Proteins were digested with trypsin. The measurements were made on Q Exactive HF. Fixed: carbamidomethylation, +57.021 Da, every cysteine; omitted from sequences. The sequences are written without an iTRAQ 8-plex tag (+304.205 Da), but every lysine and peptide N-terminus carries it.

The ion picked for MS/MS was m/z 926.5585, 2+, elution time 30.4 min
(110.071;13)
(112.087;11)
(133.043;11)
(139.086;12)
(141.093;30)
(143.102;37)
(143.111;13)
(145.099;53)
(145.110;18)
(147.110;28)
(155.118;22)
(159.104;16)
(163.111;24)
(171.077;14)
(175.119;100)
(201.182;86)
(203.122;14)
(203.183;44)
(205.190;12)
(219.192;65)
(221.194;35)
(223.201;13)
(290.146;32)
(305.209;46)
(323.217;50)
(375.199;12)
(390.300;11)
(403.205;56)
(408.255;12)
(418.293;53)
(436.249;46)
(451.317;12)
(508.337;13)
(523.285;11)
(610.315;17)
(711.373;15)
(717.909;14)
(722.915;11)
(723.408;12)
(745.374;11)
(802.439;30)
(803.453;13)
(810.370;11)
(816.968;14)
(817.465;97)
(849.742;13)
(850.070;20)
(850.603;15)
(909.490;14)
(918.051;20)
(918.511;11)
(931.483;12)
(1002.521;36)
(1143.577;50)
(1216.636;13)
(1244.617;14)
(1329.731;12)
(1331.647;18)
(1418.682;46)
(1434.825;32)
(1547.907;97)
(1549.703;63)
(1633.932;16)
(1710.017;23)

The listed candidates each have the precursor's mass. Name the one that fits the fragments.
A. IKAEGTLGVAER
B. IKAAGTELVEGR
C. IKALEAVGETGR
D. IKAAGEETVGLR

The peptide is IKAEGTLGVAER (A). The b and y ions that match come to 9 for A, 7 for B, 7 for C and 7 for D.

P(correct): 99%
Explained peaks: y1 at 175.119, b1 at 418.293, y10 at 1002.521, y11 at 1434.825, y8 at 802.439, precursor-NH3++ at 918.051, b2 at 850.603, y11++ at 717.909, y9 at 931.483, y3 at 375.199, immonium R-NH3 at 112.087, a1 at 390.300